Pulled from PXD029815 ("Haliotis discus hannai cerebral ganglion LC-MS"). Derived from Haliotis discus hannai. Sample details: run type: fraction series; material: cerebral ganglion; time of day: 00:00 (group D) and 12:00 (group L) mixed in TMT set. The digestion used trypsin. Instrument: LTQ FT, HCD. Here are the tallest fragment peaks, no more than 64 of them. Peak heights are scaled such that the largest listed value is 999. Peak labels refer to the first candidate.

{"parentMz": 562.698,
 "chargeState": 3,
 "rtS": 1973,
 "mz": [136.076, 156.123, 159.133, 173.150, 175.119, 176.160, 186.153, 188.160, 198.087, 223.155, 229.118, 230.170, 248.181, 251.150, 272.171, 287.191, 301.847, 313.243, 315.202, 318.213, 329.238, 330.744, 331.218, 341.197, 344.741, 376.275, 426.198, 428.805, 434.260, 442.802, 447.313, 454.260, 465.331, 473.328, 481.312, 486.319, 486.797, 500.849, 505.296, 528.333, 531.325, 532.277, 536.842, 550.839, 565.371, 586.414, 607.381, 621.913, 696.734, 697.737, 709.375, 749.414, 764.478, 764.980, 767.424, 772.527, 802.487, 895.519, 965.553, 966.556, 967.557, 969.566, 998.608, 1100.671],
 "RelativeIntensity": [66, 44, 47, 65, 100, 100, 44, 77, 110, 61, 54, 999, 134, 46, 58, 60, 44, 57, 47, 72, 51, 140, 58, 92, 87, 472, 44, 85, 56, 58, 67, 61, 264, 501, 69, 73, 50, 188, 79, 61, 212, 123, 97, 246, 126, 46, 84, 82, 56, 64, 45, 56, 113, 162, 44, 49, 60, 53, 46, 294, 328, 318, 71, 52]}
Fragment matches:
376.275 → y1 +K(tmt)
473.328 → y2 +P
586.414 → y3 +L
802.487 → y5 +SE
998.608 → y7 +PV
331.218 → b1 +(tmt)-T
344.741 → b2(2+) +K(tmt)
442.802 → b4(2+) +PV
486.319 → b5(2+) +S
1100.671 → b6 +E
550.839 → b6(2+)
607.381 → b7(2+) +L
230.170 → whole tag
Putative peptide: (tmt)-TK(tmt)PVSELPK(tmt)
Confidence in the match: very high
Elemental formula: C69[13C]12H139N14[15N]3O20
Calculated monoisotopic mass: 1685.0696 Da
Source protein: Hemocyanin type 1 (A0A7R6RYX0)
Measured neutral mass: 1685.072 Da
Order not shown by the fragments: P3-V4